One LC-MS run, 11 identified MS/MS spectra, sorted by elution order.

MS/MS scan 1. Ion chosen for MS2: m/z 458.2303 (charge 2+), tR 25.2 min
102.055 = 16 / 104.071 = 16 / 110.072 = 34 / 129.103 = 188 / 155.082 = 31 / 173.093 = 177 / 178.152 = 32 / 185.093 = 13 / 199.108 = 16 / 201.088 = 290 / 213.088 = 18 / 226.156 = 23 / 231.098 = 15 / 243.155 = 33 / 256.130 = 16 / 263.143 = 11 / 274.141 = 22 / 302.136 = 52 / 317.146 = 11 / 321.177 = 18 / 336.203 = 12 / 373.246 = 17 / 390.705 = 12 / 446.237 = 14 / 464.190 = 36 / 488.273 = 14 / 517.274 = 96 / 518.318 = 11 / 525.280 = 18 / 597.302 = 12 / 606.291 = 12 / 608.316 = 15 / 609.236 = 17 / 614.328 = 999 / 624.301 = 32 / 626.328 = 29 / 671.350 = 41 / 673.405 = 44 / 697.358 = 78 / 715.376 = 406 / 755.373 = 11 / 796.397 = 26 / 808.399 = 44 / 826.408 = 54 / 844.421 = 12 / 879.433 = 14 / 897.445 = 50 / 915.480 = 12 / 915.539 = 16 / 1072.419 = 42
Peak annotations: y4 (446.237); y5 +A (517.274); y6 +P (614.328); y7 +T (715.376); y8 +E (844.421); b2 +AE (201.088); b3 +T (302.136); b6 +PAR (626.328); b7 +E (755.373); b8 +A (826.408); y6-NH3 (597.302); y7-H2O (697.358); b6-H2O (608.316); b8-H2O (808.399); a2 (173.093); a3 (274.141); internal TP (199.108); internal ET-H2O (213.088); internal ET (231.098); internal PAREA (525.280); imm(E) (102.055)
Call: AETPAREAA (secure)
Calculated monoisotopic mass: 914.4458 Da | Neutral mass: 914.446 Da | Order taken from the database: none

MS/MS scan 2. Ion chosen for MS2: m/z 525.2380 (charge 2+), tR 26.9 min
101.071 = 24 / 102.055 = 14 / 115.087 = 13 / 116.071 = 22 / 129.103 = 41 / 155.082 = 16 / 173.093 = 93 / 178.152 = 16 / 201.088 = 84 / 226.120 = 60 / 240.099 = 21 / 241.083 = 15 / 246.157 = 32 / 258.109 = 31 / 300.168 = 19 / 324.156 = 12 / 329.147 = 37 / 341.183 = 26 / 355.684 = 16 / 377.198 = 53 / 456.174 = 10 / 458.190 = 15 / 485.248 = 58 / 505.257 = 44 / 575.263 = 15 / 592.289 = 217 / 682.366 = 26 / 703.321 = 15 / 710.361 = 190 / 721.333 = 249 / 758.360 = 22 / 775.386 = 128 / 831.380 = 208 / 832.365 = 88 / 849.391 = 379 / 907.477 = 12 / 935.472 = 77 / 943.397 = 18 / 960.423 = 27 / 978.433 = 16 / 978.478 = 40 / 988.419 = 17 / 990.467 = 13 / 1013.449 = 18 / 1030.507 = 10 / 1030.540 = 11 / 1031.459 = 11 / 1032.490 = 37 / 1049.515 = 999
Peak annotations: y2 +RA (246.157); y3 +M (377.198); y4 +Q (505.257); y5 +S (592.289); y6 +E (721.333); y7 +Q (849.391); y8 +E (978.433); b2 +AE (201.088); b3 +Q (329.147); b4 +E (458.190); b8 (960.423); y5-NH3 (575.263); y6-H2O (703.321); y7-H2O (831.380); y7-NH3 (832.365); b8-NH3 (943.397); a2 (173.093); internal EQ-H2O (240.099); internal EQ (258.109); imm(Q) (101.071); imm(E) (102.055)
Call: AEQESQMRA (secure)
Calculated monoisotopic mass: 1048.4608 Da | Neutral mass: 1048.461 Da | Order taken from the database: none

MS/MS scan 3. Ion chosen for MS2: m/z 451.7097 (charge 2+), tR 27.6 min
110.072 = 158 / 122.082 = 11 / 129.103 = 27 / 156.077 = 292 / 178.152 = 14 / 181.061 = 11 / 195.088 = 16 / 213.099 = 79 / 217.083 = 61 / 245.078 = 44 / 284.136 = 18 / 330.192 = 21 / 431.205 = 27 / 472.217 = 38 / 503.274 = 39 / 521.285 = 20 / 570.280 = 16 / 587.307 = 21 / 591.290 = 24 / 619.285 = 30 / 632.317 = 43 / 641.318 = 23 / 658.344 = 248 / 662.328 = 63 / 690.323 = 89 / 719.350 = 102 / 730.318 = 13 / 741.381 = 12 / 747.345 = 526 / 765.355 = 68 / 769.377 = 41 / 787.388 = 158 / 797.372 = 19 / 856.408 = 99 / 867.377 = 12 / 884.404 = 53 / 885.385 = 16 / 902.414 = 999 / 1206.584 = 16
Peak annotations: y1 +H (156.077); y2 +G (213.099); y3 +A (284.136); y4 +F (431.205); y5 +R (587.307); y6 +A (658.344); y7 +E (787.388); b2 +DE (245.078); b4 +AR (472.217); b5 +F (619.285); b6 +A (690.323); b7 +G (747.345); y2-H2O (195.088); y5-NH3 (570.280); y6-NH3 (641.318); y7-H2O (769.377); b7-NH3 (730.318); a2 (217.083); a5 (591.290); a6 (662.328); a7 (719.350); parent (902.414); imm(H) (110.072)
Call: DEARFAGH (secure)
Calculated monoisotopic mass: 901.4042 Da | Neutral mass: 901.405 Da | Order taken from the database: none

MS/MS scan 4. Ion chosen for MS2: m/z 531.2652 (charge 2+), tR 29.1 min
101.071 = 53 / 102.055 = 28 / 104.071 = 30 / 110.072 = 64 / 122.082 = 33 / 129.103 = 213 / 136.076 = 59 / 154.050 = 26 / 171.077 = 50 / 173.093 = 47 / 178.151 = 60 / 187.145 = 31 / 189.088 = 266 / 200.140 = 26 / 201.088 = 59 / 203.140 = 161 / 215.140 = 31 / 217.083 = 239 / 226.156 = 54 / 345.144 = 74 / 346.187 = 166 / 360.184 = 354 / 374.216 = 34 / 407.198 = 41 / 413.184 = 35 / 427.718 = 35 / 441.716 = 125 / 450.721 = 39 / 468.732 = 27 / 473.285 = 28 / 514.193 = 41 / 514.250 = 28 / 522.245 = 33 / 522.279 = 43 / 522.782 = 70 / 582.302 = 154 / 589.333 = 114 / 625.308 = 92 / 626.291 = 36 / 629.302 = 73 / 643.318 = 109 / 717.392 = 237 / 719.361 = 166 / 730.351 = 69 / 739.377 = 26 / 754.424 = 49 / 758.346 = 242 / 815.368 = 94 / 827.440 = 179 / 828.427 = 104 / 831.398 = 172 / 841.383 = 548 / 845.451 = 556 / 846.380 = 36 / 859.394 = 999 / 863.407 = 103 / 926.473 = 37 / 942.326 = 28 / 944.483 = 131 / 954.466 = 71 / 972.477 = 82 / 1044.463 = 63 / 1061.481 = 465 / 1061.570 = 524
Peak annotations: y2 +LA (203.140); y5 +RET (589.333); y6 +Q (717.392); y7 +Q (845.451); b2 +SE (217.083); b3 +Q (345.144); b5 +QR (629.302); b6 +E (758.346); b7 +T (859.394); b8 +L (972.477); y7-H2O (827.440); y7-NH3 (828.427); b7-H2O (841.383); b8-H2O (954.466); a2 (189.088); a6 (730.351); a7 (831.398); a8 (944.483); internal TL-CO (187.145); internal TL (215.140); imm(Q) (101.071); imm(E) (102.055)
Call: SEQQRETLA (secure)
Calculated monoisotopic mass: 1060.5149 Da | Neutral mass: 1060.516 Da | Order taken from the database: S1-E2

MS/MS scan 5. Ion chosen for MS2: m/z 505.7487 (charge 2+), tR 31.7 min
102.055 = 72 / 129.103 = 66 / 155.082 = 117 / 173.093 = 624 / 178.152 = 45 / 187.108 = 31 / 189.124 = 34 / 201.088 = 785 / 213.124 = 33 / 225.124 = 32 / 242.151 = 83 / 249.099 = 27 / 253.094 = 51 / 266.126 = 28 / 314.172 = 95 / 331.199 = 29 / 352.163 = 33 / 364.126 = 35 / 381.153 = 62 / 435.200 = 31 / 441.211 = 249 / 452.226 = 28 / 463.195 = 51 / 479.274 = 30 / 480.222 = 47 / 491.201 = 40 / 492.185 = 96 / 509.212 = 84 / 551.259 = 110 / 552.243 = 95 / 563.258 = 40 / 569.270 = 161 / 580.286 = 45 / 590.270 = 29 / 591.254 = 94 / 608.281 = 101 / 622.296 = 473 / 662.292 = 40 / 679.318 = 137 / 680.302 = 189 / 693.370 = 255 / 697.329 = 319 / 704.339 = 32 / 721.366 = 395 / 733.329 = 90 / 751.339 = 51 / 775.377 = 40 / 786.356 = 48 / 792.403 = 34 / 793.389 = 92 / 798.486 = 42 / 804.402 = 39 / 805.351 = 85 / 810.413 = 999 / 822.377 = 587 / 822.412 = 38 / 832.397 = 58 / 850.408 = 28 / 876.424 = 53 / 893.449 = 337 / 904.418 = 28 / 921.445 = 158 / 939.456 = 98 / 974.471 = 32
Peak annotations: y2 +VA (189.124); y4 +HD (441.211); y5 +Q (569.270); y6 +Q (697.329); y7 +L (810.413); y8 +E (939.456); b2 +AE (201.088); b3 +L (314.172); b7 (822.377); b8 +V (921.445); y5-H2O (551.259); y5-NH3 (552.243); y6-H2O (679.318); y6-NH3 (680.302); y7-H2O (792.403); y7-NH3 (793.389); b7-NH3 (805.351); b8-NH3 (904.418); b8-H2O^2+ (452.226); a2 (173.093); a8 (893.449); internal LQ (242.151); internal HD (253.094); internal QH (266.126); internal HDV (352.163); internal QHD (381.153); internal QHDV (480.222); internal QQHD (509.212); imm(E) (102.055)
Call: AELQQHDVA (secure)
Calculated monoisotopic mass: 1009.4829 Da | Neutral mass: 1009.483 Da | Order taken from the database: H6-D7

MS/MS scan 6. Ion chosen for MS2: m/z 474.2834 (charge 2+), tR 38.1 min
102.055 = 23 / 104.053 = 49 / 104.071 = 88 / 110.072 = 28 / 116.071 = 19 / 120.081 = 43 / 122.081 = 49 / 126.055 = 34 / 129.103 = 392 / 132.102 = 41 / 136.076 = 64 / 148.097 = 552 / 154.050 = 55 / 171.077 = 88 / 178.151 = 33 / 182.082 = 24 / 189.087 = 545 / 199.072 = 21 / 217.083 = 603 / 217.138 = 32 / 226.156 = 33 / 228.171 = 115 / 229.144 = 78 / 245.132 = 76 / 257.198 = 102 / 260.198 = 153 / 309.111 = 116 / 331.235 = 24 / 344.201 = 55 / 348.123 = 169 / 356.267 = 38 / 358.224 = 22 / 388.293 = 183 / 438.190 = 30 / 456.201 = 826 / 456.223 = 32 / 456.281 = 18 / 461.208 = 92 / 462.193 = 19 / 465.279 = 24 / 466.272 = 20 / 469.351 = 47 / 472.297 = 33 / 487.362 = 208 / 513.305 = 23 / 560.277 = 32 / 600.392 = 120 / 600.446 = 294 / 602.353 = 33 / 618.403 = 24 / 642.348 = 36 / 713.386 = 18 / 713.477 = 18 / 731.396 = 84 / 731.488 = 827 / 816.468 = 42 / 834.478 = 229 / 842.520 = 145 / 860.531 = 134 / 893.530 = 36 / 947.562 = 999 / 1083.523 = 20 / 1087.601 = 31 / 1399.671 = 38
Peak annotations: y1 +L (132.102); y2 +K (260.198); y3 +K (388.293); y4 +V (487.362); y5 +L (600.446); y6 +M (731.488); y7 +E (860.531); b2 +SE (217.083); b3 +M (348.123); b4 +L (461.208); b5 +V (560.277); b7 +KK (816.468); y4-H2O (469.351); y7-H2O (842.520); b2-H2O (199.072); a2 (189.087); parent-H2O^2+ (465.279); parent (947.562); internal ML-CO (217.138); internal VK (228.171); internal ML (245.132); internal KK (257.198); internal MLV (344.201); internal VKK (356.267); internal MLVK (472.297); imm(E) (102.055); imm(M) (104.053)
Call: SEMLVKKL (secure)
Calculated monoisotopic mass: 946.5521 Da | Neutral mass: 946.552 Da | Order taken from the database: none

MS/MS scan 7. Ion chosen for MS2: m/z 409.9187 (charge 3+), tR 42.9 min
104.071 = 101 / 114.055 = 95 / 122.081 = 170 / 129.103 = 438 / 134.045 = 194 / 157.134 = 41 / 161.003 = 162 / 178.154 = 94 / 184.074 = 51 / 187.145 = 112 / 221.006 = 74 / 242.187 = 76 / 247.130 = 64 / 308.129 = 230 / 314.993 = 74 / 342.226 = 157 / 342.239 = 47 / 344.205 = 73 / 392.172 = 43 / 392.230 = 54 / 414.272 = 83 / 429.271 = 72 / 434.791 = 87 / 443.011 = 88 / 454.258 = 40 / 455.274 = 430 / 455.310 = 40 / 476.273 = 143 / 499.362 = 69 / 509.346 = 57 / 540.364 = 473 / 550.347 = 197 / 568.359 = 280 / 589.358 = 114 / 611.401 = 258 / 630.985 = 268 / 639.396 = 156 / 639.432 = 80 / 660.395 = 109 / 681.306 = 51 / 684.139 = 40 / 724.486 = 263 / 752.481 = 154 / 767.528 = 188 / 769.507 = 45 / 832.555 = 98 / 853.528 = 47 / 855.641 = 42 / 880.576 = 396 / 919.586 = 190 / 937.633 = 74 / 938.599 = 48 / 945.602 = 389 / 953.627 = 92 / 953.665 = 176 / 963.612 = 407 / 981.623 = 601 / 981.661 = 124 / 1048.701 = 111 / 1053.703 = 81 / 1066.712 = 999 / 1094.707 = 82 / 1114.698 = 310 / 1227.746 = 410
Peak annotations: y1 +D (134.045); y2 +I (247.130); y4 +KT (476.273); y5 +L (589.358); y6 +A (660.395); y10 (1114.698); b1 +[+42.0106]-A (114.055); b4 +GRK (455.274); b5 +L (568.359); b6 +A (639.396); b7 +L (752.481); b8 +K (880.576); b9 +T (981.623); b10 +I (1094.707); b5-H2O (550.347); b9-H2O (963.612); a5 (540.364); a6 (611.401); a7 (724.486); a9 (953.627); a10 (1066.712); parent (1227.746); internal GRK (342.226); internal ALKT (414.272); internal GRKL (455.310)
Call: [+42.0106]-AGRKLALKTID (secure)
Calculated monoisotopic mass: 1226.7347 Da | Neutral mass: 1226.734 Da | Order taken from the database: G2-K4

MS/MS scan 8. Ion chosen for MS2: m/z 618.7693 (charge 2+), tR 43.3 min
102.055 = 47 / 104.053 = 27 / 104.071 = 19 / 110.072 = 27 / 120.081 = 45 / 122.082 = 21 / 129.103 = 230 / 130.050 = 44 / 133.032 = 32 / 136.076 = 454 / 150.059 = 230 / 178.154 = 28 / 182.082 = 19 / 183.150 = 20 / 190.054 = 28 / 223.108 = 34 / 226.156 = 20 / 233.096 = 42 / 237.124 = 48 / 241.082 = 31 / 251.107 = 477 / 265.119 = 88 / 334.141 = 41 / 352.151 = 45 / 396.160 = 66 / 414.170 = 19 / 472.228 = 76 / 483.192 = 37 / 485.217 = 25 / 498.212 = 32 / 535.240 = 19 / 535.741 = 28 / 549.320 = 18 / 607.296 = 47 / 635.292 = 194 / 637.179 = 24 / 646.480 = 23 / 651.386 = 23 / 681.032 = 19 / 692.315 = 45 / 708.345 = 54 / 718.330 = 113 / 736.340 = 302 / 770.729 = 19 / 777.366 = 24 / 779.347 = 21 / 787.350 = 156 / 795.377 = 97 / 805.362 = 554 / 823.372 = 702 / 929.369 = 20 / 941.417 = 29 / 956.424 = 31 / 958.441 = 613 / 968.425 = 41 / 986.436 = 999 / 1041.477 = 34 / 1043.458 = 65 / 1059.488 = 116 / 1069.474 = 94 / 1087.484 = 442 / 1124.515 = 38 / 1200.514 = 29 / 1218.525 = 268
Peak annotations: y1 +M (150.059); y2 +T (251.107); y3 +Y (414.170); b4 (472.228); b5 +Y (635.292); b6 +T (736.340); b7 +S (823.372); b8 +Y (986.436); b9 +T (1087.484); y2-H2O (233.096); y3-H2O (396.160); y4-H2O (483.192); b6-H2O (718.330); b7-H2O (805.362); b8-H2O (968.425); b9-H2O (1069.474); b9-H2O^2+ (535.240); a5 (607.296); a6 (708.345); a7 (795.377); a8 (958.441); a9 (1059.488); internal YT-CO (237.124); internal YT (265.119); internal SYT-H2O (334.141); internal SYT (352.151); imm(M) (104.053); imm(Y) (136.076)
Call: RNNSYTSYTM (secure)
Calculated monoisotopic mass: 1235.5241 Da | Neutral mass: 1235.524 Da | Order taken from the database: R1-S4

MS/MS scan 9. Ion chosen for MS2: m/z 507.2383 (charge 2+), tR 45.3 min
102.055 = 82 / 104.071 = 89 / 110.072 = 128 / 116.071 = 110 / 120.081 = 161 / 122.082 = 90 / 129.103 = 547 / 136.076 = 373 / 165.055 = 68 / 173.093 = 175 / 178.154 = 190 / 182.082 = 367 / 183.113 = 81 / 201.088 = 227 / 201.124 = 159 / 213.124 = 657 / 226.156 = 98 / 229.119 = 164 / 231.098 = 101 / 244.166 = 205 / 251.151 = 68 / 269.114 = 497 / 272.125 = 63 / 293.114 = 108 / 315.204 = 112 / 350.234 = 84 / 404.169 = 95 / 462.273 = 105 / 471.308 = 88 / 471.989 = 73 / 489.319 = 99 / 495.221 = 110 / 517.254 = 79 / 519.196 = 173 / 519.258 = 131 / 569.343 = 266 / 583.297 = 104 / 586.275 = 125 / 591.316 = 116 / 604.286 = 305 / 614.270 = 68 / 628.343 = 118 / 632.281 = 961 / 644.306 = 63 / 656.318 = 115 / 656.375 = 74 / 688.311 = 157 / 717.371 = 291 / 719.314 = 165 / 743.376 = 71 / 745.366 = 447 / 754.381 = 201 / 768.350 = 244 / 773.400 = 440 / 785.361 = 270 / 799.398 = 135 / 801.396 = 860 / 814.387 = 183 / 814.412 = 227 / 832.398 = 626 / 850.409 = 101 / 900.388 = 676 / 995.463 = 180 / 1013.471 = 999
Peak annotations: y1 +Y (182.082); y2 +S (269.114); y4 +HI (519.258); y5 +H (656.318); y6 +E (785.361); y7 +D (900.388); b2 +LD (229.119); b4 +EH (495.221); b5 +H (632.281); b6 +I (745.366); b7 +S (832.398); b5-H2O (614.270); b7-H2O (814.387); a2 (201.124); a5 (604.286); a6 (717.371); parent (1013.471); internal EHH (404.169); internal EHHI (517.254); internal DEHH (519.196); imm(E) (102.055); imm(H) (110.072); imm(Y) (136.076)
Call: LDEHHISY (secure)
Calculated monoisotopic mass: 1012.4614 Da | Neutral mass: 1012.462 Da | Order taken from the database: none

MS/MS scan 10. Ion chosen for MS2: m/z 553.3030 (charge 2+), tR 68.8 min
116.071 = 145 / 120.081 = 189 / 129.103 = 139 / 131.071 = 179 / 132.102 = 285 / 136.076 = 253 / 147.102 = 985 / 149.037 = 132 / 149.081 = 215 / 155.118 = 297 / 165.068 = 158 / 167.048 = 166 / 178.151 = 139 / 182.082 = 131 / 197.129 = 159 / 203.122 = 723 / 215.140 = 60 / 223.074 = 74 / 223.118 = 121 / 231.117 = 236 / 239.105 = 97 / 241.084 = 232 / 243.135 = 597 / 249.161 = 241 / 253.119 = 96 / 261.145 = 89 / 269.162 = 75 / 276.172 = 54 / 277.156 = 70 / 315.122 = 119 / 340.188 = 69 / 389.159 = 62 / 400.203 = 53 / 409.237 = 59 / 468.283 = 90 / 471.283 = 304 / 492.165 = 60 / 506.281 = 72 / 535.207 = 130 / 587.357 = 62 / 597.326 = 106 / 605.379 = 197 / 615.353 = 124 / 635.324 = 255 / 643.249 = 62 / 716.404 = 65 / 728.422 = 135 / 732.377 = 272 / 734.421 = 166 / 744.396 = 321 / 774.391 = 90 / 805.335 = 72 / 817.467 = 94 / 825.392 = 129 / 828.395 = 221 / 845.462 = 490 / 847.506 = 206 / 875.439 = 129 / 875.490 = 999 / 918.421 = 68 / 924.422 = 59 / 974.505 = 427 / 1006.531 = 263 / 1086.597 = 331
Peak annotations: y1 +I (132.102); y2 +E (261.145); y4 +PI (471.283); y6 +KE (728.422); y7 +F (875.490); y8 +M (1006.531); b2 +VM (231.117); b4 +FK (506.281); b5 +E (635.324); b6 +P (732.377); b7 +I (845.462); b8 +E (974.505); y2-H2O (243.135); a2 (203.122); a7 (817.467); internal FK (276.172); internal EPI (340.188); internal KEPI (468.283); imm(F) (120.081)
Call: VMFKEPIEI (secure)
Calculated monoisotopic mass: 1104.5889 Da | Neutral mass: 1104.591 Da | Order taken from the database: none

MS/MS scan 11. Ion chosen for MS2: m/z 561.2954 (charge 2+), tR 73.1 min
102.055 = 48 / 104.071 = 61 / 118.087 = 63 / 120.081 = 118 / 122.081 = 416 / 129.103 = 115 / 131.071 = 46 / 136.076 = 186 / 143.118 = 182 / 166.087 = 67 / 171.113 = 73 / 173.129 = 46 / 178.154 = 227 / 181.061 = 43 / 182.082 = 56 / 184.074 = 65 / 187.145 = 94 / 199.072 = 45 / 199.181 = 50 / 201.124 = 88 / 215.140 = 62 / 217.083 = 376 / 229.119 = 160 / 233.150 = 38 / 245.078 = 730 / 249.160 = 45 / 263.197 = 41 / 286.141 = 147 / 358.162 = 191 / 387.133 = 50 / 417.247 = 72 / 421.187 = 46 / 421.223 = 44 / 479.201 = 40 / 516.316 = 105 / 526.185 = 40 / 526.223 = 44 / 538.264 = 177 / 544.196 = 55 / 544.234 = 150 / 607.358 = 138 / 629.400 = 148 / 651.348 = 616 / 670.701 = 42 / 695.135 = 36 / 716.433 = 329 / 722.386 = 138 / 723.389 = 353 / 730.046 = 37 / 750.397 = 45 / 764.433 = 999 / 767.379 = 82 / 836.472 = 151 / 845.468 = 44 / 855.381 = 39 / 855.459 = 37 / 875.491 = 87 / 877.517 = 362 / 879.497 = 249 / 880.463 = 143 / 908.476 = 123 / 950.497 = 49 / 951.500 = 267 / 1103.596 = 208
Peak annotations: y1 +F (166.087); y4 +RDT (538.264); y5 +I (651.348); y6 +L (764.433); y7 +I (877.517); b2 +DE (245.078); b3 +I (358.162); b7 (855.459); a2 (217.083); imm(E) (102.055); imm(F) (120.081)
Call: DEILIRDTF (secure)
Calculated monoisotopic mass: 1120.5764 Da | Neutral mass: 1120.576 Da | Order taken from the database: D1-E2, R6-D7
Probably co-isolated: DEYSLVREL, charge 2, m/z 562.28; its peaks: y3 (417.247); y4 (516.316); y5 (629.400); y6 (716.433); y7 (879.497)

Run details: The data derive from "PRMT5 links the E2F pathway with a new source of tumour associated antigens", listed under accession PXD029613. Biological source: Homo sapiens. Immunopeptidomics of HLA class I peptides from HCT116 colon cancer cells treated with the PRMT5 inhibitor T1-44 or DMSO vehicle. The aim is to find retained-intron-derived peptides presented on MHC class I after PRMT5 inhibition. Conditions of this sample: strain: HCT116; material: colon cancer cells. Digestion enzyme: none used. Recorded on Orbitrap Fusion Lumos.